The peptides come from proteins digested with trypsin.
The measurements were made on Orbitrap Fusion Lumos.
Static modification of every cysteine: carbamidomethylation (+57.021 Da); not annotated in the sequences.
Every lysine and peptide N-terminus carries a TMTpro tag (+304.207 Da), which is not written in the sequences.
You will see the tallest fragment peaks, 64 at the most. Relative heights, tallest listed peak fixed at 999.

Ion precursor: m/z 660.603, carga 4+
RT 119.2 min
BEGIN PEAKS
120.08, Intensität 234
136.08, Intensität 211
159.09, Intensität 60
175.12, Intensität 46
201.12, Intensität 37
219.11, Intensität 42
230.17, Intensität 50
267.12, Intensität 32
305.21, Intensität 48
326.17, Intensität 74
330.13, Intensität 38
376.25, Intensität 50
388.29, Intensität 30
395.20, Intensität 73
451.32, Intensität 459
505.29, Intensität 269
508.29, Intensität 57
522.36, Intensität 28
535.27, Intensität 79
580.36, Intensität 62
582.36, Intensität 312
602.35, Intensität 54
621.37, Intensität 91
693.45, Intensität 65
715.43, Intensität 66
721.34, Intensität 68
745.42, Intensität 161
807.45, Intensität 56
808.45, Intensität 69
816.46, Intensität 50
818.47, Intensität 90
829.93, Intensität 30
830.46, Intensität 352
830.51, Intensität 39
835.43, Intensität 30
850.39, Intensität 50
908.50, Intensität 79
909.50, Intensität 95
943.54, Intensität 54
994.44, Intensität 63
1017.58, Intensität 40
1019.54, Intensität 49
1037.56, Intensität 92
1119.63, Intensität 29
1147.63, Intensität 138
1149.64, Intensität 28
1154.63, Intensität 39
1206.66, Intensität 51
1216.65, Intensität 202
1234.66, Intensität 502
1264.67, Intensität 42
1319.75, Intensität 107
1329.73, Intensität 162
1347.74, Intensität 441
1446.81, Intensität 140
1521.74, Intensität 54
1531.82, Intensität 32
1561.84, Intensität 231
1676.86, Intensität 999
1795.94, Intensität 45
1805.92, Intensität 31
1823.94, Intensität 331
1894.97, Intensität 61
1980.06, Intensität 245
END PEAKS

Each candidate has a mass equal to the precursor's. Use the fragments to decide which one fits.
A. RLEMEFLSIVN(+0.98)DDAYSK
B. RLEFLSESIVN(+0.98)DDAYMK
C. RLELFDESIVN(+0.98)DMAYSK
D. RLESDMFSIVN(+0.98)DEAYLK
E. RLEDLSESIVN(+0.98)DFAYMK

Answer: E, RLEDLSESIVN(+0.98)DFAYMK. For the b and y ions, the match counts are 3 for A, 6 for B, 1 for C, 1 for D and 13 for E.

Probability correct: 98%
Fragment ions: 451.32 = y1, 582.36 = y2, 745.42 = y3, 816.46 = y4, 818.47 = b4, 1147.63 = b7, 1234.66 = b8, 1347.74 = b9, 1446.81 = b10, 1561.84 = b11, 1676.86 = b12, 1823.94 = b13, 1894.97 = b14, 1216.65 = b8-H2O, 1329.73 = b9-H2O, 829.93 = b12-H2O 2+, 1805.92 = b13-H2O, 1119.63 = a7, 1206.66 = a8, 1319.75 = a9, 1795.94 = a13, 201.12 = internal-LS, 219.11 = internal-FA, 330.13 = internal-VN(+0.98)D, 120.08 = immonium F, 136.08 = immonium Y, 305.21 = cleaved tag